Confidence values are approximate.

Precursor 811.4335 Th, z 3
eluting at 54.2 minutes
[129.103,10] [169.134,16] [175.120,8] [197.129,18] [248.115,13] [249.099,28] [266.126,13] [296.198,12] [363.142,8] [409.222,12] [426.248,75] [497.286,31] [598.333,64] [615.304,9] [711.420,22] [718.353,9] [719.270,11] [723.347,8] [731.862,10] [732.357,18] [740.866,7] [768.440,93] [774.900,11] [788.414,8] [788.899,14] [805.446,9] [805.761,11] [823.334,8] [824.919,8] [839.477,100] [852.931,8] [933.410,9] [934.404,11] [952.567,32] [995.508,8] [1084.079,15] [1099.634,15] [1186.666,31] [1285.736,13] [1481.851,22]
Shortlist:
- QHNSGPN(deam)SKPVVSFIAGLTAPPGR: tentative, 50%
- QHN(deam)SGPNSKPVVSFIAGLTAPPGR: tentative, 45%
Protein: Succinate--CoA ligase [ADP/GDP-forming] subunit alpha, mitochondrial (SUCLG1, P53597); Location: 272-295; Protein's organism: Homo sapiens
Ions assigned under the best match:
175.120 → y1 +R
426.248 → y4 +PPG
497.286 → y5 +A
598.333 → y6 +T
711.420 → y7 +L
768.440 → y8 +G
839.477 → y9 +A
952.567 → y10 +I
1099.634 → y11 +F
1186.666 → y12 +S
1285.736 → y13 +V
1481.851 → y15 +PV
1084.079 → y22++
266.126 → b2 +QH
823.334 → b8
740.866 → b14++
409.222 → y4-NH3
248.115 → b2-H2O
249.099 → b2-NH3
363.142 → b3-NH3
719.270 → b7-NH3
934.404 → b9-NH3
615.304 → b12-NH3++
731.862 → b14-H2O++
732.357 → b14-NH3++
788.899 → b15-NH3++
852.931 → b17-NH3++
995.508 → b20-NH3++
805.761 → precursor-NH3+++
169.134 → int(PV-CO)
197.129 → int(PV)
296.198 → int(PVV)

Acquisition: Sampled organism(s): Homo sapiens. Protease used: trypsin. Ions fragmented via HCD.